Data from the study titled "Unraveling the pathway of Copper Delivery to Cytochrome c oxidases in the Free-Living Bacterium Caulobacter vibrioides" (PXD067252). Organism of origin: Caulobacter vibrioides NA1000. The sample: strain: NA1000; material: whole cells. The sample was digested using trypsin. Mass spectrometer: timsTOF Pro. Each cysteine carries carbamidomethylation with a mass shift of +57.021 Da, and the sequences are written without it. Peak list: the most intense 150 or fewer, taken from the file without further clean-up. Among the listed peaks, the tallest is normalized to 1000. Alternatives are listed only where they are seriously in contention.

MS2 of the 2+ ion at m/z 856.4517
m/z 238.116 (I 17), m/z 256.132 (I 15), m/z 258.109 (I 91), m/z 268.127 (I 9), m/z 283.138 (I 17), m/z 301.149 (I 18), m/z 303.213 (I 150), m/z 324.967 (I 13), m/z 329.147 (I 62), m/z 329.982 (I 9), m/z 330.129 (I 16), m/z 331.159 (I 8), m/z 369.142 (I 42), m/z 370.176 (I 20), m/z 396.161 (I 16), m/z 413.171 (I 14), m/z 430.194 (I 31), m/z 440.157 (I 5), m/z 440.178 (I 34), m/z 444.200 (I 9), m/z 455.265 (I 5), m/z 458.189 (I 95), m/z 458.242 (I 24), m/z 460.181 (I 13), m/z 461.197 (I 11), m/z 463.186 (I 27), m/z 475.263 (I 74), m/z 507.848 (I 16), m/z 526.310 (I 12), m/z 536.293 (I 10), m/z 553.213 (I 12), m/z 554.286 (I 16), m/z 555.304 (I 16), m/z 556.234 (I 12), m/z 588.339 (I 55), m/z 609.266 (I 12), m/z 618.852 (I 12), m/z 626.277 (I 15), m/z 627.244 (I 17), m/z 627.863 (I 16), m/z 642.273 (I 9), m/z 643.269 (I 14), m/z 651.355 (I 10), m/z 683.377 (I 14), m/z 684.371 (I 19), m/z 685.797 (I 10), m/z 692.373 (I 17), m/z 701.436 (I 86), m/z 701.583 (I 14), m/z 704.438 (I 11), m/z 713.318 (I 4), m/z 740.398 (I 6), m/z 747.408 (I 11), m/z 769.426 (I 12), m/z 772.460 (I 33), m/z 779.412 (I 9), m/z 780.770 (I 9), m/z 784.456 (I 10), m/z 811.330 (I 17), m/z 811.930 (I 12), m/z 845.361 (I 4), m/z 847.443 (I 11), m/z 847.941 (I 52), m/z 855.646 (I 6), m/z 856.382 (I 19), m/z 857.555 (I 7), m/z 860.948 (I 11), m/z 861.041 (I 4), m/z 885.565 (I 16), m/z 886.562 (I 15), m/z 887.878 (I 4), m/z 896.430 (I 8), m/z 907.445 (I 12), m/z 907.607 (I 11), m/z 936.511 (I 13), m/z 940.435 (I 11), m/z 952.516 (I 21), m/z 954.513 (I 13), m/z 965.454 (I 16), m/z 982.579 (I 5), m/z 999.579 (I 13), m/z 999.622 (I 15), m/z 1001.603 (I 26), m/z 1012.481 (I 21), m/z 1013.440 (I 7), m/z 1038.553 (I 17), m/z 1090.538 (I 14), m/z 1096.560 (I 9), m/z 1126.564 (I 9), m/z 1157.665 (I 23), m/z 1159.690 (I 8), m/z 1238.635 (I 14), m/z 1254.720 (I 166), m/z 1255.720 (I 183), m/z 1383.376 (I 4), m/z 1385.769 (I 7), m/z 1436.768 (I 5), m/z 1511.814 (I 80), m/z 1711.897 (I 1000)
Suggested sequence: AEGAEPSANLALLGDKR, firm, 99%
Theoretical neutral mass: 1710.8901 Da | Error: -0.7 ppm | Share of listed intensity explained: 75% | Backbone bonds with an ion: 13 of 16 | From protein: Oxacillin resistance-associated protein fmtC (CCNA_02127, A0A0H3C9V2) | Species: Caulobacter vibrioides | Order taken from the database: A1-E2, G14-D15, K16-R17
Fragment annotation: 256.132: internal PSA; 258.109: b3; 301.149: a4; 303.213: y2; 329.147: b4; 370.176: internal PSAN; 430.194: a5; 440.178: b5-H2O; 458.189: b5; 458.242: y4-NH3; 475.263: y4; 588.339: y5; 618.852: y12-H2O++; 627.863: y12++; 642.273: b7; 683.377: y13-H2O++; 692.373: y13++; 701.436: y6; 713.318: b8; 747.408: y15-H2O++; 772.460: y7; 811.930: y16-H2O++; 847.443: precursor-H2O++; 847.941: precursor-NH3++; 885.565: y8; 886.562: y8 M+1; 940.435: b10; 982.579: y9-NH3; 999.579: y9; 1157.665: y11; 1254.720: y12; 1255.720: y12 M+1; 1436.768: y14-H2O; 1511.814: y15; 1711.897: precursor